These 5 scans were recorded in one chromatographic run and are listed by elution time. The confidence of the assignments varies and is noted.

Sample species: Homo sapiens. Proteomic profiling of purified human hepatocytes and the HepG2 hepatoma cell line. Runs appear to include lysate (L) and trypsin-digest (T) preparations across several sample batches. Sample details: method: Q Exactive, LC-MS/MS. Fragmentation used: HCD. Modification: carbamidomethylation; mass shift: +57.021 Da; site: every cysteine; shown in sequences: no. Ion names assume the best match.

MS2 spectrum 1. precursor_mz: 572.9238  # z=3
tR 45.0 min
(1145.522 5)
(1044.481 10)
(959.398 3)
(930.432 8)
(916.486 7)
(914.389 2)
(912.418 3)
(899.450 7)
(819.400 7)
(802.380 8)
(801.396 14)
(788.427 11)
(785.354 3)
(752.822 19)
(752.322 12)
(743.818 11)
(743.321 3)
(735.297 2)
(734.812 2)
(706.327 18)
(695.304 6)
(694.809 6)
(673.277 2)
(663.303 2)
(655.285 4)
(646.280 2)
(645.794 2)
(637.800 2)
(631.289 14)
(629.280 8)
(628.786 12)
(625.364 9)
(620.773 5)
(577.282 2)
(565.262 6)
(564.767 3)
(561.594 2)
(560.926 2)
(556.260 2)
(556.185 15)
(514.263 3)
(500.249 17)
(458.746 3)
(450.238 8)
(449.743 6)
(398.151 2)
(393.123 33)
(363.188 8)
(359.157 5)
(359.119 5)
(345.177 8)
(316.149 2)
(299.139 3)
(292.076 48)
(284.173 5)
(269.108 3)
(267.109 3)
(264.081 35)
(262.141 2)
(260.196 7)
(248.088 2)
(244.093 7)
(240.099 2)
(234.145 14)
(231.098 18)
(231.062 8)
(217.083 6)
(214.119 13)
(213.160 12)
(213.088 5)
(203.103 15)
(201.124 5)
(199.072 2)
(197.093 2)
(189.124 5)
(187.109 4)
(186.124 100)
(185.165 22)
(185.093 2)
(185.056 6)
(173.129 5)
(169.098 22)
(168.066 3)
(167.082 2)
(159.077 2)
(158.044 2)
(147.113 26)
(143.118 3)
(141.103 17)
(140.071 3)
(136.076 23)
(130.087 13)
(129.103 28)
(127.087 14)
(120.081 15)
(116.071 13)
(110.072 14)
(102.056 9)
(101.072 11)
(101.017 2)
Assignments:
y1 +K 147.113
y2 +S 234.145
y3 +E 363.188
y4 +H 500.249
y5 +M 631.289
y5²⁺ 316.149
y7 +GI 801.396
y8 +E 930.432
y9 +N 1044.481
y10 +T 1145.522
y12²⁺ +DQ 694.809
y13²⁺ +N[Deamidated] 752.322
b2 +NV 214.119
b6 673.277
y1-H2O 129.103
y1-NH3 130.087
y3-H2O 345.177
y8-H2O 912.418
y11-NH3²⁺ 628.786
y13-H2O²⁺ 743.321
y13-NH3²⁺ 743.818
b2-NH3 197.093
a2 186.124
N[Deamidated]DQ internal 359.119
MHE internal 398.151
immonium Q 101.072
immonium E 102.056
immonium H 110.072
y12²⁺ M+1 695.304
y13²⁺ M+1 752.822
Ranked matches:
* NVN[Deamidated]DQTNEGIMHESK | tentative
* NVNDQ[Deamidated]TNEGIMHESK | speculative
Protein: Carbamoyl-phosphate synthase [ammonia], mitochondrial (CPS1, P31327)
Measured neutral mass: 1715.750 Da

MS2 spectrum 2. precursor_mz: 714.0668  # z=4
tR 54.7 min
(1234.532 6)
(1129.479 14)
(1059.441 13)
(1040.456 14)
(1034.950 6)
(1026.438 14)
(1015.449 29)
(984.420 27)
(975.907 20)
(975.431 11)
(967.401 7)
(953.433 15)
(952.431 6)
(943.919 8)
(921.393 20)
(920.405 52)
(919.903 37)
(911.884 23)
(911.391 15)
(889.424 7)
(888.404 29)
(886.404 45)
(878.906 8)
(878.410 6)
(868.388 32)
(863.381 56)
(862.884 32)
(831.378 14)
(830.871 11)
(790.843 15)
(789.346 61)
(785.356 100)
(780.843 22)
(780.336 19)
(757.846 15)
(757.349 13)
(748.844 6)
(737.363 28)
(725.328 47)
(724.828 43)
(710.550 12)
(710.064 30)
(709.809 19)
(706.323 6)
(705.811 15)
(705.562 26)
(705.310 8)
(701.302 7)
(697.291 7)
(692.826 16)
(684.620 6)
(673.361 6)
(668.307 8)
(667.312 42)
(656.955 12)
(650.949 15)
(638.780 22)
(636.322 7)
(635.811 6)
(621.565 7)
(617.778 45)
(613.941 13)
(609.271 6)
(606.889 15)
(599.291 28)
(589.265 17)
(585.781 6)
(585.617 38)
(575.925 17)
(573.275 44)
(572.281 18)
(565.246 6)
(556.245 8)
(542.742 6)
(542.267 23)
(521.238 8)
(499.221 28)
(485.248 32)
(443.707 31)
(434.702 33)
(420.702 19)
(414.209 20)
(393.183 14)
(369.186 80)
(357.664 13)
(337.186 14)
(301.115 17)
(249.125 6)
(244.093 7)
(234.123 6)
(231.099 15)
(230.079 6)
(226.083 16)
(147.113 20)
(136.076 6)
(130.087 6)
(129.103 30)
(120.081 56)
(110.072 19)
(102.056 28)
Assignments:
y1 +K 147.113
y6 737.363
y6²⁺ 369.186
y8 +TD 953.433
y9 +S 1040.456
y10²⁺ +H 589.265
y11 +G 1234.532
y11²⁺ 617.778
y12²⁺ +V 667.312
y13²⁺ +D 724.828
y14²⁺ +E 789.346
y15²⁺ +F 862.884
y16²⁺ +N 919.903
y17²⁺ +E 984.420
y18²⁺ +T 1034.950
b3 +REQ 414.209
b4 +A 485.248
b5 +G 542.267
b6 +G 599.291
b7²⁺ +D 357.664
b8 +A 785.356
b8²⁺ 393.183
b9 +T 886.404
b9²⁺ 443.707
b10 +E 1015.449
b11 +N 1129.479
b11²⁺ 565.246
b12²⁺ +F 638.780
y1-H2O 129.103
y1-NH3 130.087
y6-CH4SO 673.361
y6-CH4SO²⁺ 337.186
y11-CH4SO²⁺ 585.781
y11-NH3²⁺ 609.271
y13-CH4SO²⁺ 692.826
y14-CH4SO²⁺ 757.349
y14-H2O²⁺ 780.336
y14-NH3²⁺ 780.843
y16-NH3²⁺ 911.391
y17-CH4SO²⁺ 952.431
y17-H2O²⁺ 975.431
y17-NH3²⁺ 975.907
y18-NH3²⁺ 1026.438
b4-H2O²⁺ 234.123
b7-NH3 697.291
b9-H2O 868.388
b9-H2O²⁺ 434.702
b10-H2O²⁺ 499.221
b11-H2O²⁺ 556.245
prec-NH3⁴⁺ 709.809
EN-H2O internal 226.083
GGD internal 230.079
TE internal 231.099
EN internal 244.093
AGGD internal 301.115
immonium E 102.056
immonium H 110.072
immonium F 120.081
prec-NH3⁴⁺ M+1 710.064
y13²⁺ M+1 725.328
y14-CH4SO²⁺ M+1 757.846
y15²⁺ M+1 863.381
y16²⁺ M+1 920.405
Ranked matches:
* REQAGGDATENFEDVGHSTDAREM[Oxidation]SK | firm
Monoisotopic mass: 2852.2267 Da
Protein: Cytochrome b5 (CYB5A, P00167)
Measured neutral mass: 2852.238 Da

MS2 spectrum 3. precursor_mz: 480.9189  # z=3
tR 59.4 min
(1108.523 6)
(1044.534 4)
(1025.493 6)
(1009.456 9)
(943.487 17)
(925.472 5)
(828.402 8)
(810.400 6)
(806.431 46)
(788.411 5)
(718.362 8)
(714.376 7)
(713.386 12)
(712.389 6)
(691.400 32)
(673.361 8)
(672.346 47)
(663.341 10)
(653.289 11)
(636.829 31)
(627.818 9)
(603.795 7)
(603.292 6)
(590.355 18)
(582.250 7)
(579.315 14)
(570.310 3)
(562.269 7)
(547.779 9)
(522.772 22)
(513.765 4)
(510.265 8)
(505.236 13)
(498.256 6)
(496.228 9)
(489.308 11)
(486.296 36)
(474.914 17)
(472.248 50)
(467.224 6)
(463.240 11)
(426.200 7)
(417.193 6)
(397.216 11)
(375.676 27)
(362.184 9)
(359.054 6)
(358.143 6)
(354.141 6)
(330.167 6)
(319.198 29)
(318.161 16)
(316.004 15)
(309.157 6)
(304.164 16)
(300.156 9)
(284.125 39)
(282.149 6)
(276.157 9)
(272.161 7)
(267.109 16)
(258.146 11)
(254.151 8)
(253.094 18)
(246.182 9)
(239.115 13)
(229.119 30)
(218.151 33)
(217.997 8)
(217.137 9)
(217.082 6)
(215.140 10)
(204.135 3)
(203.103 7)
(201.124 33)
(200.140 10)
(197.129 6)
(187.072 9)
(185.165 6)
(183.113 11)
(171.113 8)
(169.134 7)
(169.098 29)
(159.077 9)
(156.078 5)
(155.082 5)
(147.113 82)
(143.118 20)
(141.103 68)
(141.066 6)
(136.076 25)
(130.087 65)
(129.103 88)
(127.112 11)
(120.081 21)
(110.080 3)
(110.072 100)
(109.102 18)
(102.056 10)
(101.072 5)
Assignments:
y1 +K 147.113
y2 +A 218.151
y3 +T 319.198
y5 +GL 489.308
y6 +T 590.355
y7 +T 691.400
y8 +D 806.431
y9 +H 943.487
y9²⁺ 472.248
y10 +T 1044.534
y10²⁺ 522.772
y11²⁺ +L 579.315
y12²⁺ +D 636.829
y13²⁺ +A 672.346
b2 +PA 169.098
b3 +D 284.125
b5 +LT 498.256
b6²⁺ +H 318.161
b7²⁺ +D 375.676
b8²⁺ +T 426.200
b10 +TG 1009.456
b10²⁺ 505.236
y1-H2O 129.103
y1-NH3 130.087
y2-H2O 200.140
y2-NH3 201.124
y8-H2O 788.411
y9-H2O 925.472
y9-H2O²⁺ 463.240
y10-H2O²⁺ 513.765
y11-H2O²⁺ 570.310
y12-H2O²⁺ 627.818
y13-H2O²⁺ 663.341
b6-H2O²⁺ 309.157
b8-H2O²⁺ 417.193
b10-H2O²⁺ 496.228
b12-H2O²⁺ 603.292
a2 141.103
prec-H2O³⁺ 474.914
TG-H2O internal 141.066
GL-CO internal 143.118
TG internal 159.077
GL internal 171.113
AD internal 187.072
LT-H2O internal 197.129
TT internal 203.103
LT internal 215.140
DT internal 217.082
DL internal 229.119
TH internal 239.115
HD internal 253.094
TGL-H2O internal 254.151
TGL internal 272.161
ADL internal 300.156
DLT internal 330.167
THD internal 354.141
DLTH internal 467.224
immonium H 110.072
b12-H2O²⁺ M+1 603.795
Ranked matches:
* PADLTHDTTGLTAK | firm
Monoisotopic mass: 1439.7256 Da
Protein: Neudesin (NENF, Q9UMX5)
Measured neutral mass: 1439.735 Da

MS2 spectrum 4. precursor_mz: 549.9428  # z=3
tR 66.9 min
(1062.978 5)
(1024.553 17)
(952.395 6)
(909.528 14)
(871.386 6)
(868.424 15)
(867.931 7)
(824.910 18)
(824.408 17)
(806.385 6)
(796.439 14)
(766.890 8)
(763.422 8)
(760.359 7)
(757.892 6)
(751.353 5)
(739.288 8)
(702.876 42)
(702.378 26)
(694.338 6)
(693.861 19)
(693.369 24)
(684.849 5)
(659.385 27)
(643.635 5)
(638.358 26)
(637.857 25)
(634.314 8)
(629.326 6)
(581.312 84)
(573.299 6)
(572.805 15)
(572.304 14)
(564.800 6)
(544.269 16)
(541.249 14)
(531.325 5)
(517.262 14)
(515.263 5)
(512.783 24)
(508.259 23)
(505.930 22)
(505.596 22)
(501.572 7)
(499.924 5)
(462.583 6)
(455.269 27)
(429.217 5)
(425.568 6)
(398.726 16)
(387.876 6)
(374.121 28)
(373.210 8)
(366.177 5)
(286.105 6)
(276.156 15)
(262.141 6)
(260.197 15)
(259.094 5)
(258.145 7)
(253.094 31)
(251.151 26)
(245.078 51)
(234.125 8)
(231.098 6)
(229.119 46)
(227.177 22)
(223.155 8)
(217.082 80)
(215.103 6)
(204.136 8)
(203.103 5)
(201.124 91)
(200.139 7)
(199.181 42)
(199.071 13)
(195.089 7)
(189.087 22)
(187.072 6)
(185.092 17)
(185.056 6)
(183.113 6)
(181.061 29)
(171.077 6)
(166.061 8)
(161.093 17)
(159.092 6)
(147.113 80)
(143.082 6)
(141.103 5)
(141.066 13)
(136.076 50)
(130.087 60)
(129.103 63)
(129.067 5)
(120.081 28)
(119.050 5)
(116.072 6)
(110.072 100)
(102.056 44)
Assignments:
y1 +K 147.113
y2 +D 262.141
y4 +RI 531.325
y5 +Q 659.385
y6 +H 796.439
y6²⁺ 398.726
y7 +L 909.528
y7²⁺ 455.269
y8 +D 1024.553
y8²⁺ 512.783
y9²⁺ +H 581.312
y10²⁺ +I 637.857
y11²⁺ +E 702.378
y12²⁺ +E 766.890
b2 +DE 245.078
b3 +E 374.121
b6 +IHD 739.288
b12²⁺ 751.353
y1-H2O 129.103
y1-NH3 130.087
y9-H2O²⁺ 572.304
y9-NH3²⁺ 572.805
y11-H2O²⁺ 693.369
y11-NH3²⁺ 693.861
y12-H2O²⁺ 757.892
b11-H2O²⁺ 684.849
a2 217.082
prec-NH3³⁺ 544.269
prec²⁺ 824.408
DL-CO internal 201.124
IH-CO internal 223.155
DL internal 229.119
EE-CO internal 231.098
IH internal 251.151
HD internal 253.094
EE internal 259.094
IHD internal 366.177
immonium E 102.056
immonium H 110.072
y10²⁺ M+1 638.358
y11²⁺ M+1 702.876
prec²⁺ M+1 824.910
Ranked matches:
* DEEIHDLHQRIDK | firm
Monoisotopic mass: 1646.8012 Da
Protein: Epoxide hydrolase 1 (EPHX1, P07099)
Measured neutral mass: 1646.807 Da

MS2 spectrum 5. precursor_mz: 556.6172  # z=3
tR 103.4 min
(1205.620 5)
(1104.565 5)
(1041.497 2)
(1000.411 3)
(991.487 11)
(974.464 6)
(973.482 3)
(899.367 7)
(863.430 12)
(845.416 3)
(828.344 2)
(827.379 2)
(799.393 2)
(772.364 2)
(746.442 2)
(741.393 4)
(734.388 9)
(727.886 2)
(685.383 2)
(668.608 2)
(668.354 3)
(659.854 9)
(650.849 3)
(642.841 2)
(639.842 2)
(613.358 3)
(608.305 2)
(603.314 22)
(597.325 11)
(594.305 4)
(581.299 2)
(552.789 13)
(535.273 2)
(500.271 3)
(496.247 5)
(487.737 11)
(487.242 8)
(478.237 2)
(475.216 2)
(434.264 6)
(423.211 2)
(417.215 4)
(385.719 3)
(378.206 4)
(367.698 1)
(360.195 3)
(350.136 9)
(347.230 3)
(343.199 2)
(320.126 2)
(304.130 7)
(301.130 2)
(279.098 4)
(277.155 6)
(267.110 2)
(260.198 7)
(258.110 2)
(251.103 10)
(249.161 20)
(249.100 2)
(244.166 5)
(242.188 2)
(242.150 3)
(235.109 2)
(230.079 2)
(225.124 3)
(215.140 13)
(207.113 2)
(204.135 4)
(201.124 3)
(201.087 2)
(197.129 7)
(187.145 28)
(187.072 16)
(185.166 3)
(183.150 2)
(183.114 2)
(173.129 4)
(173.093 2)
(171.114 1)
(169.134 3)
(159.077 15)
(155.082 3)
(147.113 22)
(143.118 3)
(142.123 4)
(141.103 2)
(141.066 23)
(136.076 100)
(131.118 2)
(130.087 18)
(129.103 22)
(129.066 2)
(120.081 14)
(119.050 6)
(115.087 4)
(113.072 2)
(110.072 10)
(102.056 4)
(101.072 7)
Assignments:
y1 +K 147.113
y2 +L 260.198
y3 +S 347.230
y4 +S 434.264
y5 +Y 597.325
y6 +H 734.388
y6²⁺ 367.698
y7 +E 863.430
y8 +Q 991.487
y8²⁺ 496.247
y9 +L 1104.565
y9²⁺ 552.789
y10 +T 1205.620
y10²⁺ 603.314
y11²⁺ +L 659.854
y12²⁺ +Y 741.393
b2 +AD 187.072
b3 +Y 350.136
y1-H2O 129.103
y1-NH3 130.087
y2-H2O 242.188
y7-H2O 845.416
y7-H2O²⁺ 423.211
y8-H2O 973.482
y8-NH3 974.464
y8-H2O²⁺ 487.242
y8-NH3²⁺ 487.737
y10-H2O²⁺ 594.305
y11-H2O²⁺ 650.849
a2 159.077
SL-CO internal 173.129
SL-H2O internal 183.114
LT-CO internal 187.145
LT-H2O internal 197.129
SL internal 201.124
LT internal 215.140
LQ internal 242.150
EH-H2O internal 249.100
YL-CO internal 249.161
YS internal 251.103
QE internal 258.110
EH internal 267.110
YL internal 277.155
DY internal 279.098
HY internal 301.130
TLQ internal 343.199
YLT-H2O internal 360.195
YLT internal 378.206
immonium Q 101.072
immonium E 102.056
immonium H 110.072
immonium Y 136.076
Ranked matches:
* ADYLTLQEHYSSLK | firm
Monoisotopic mass: 1666.8203 Da
Protein: Ornithine transcarbamylase, mitochondrial (OTC, P00480)
Measured neutral mass: 1666.830 Da